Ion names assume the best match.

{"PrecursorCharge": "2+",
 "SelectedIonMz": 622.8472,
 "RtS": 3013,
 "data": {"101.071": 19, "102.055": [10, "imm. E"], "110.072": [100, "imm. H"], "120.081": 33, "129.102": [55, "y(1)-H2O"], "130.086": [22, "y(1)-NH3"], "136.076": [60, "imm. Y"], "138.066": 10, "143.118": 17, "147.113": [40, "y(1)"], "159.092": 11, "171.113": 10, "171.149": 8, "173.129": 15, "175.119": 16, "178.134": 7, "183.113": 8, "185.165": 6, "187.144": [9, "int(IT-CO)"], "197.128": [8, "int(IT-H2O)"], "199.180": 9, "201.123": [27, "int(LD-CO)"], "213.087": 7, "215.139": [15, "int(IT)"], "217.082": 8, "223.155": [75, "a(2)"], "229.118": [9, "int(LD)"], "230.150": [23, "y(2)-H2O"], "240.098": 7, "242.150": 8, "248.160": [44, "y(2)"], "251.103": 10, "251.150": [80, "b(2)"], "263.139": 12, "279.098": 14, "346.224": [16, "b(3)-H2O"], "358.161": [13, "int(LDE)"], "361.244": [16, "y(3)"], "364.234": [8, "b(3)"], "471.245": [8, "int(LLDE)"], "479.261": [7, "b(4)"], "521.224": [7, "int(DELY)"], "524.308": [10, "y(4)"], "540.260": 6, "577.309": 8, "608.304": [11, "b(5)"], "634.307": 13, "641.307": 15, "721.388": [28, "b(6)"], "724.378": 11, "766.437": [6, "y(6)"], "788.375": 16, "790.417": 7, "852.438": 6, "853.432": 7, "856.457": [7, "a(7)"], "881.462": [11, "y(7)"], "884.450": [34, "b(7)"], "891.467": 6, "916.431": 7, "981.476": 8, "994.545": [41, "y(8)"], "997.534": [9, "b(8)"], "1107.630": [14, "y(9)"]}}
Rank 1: HLLDELYITK
Reliability: 0.99
Modified residues: none; Formula: C58H93N13O17; Calculated mass: 1243.6812 Da; Precursor mass error: -1.1 ppm; Intensity explained: 71%; Bond coverage: 9 of 9; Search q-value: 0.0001; Protein match: Phospholipase DDHD1 (Ddhd1, Q80YA3); Taxon: Mus musculus; Order taken from the database: none

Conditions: The sample comes from Mus musculus. Digestion enzyme: trypsin. Instrument: Q Exactive HF, HCD.